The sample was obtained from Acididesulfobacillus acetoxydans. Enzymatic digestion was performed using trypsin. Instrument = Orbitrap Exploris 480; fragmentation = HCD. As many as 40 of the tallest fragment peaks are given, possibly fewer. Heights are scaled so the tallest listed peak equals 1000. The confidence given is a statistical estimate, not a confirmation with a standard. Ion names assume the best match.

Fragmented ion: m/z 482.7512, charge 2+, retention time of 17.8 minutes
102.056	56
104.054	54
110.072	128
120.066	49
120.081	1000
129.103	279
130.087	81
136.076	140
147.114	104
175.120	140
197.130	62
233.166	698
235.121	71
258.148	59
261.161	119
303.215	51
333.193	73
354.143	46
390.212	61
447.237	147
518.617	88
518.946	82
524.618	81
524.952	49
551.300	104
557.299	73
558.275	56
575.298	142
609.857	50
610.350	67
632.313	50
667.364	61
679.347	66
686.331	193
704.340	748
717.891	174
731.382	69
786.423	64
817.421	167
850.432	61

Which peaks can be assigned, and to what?
102.06 immonium E | 120.08 immonium F | 129.10 y1-H2O | 130.09 y1-NH3 | 147.11 y1 | 233.17 a2 | 261.16 b2 | 333.19 y2 | 390.21 y3 | 447.24 y4 | 558.28 y5-NH3 | 575.30 y5 | 632.31 b6 | 686.33 y6-H2O | 704.34 y6 | 817.42 y7

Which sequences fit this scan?
FIEQGGWK [confident]

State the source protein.
PAPS reductase/FAD synthetase protein (DEACI_0021, A0A8S0Y4L5), residues 349 to 356.

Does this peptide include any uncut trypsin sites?
No, none.

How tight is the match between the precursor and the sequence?
Against the calculated m/z of 482.7480, the error is +6.7 ppm.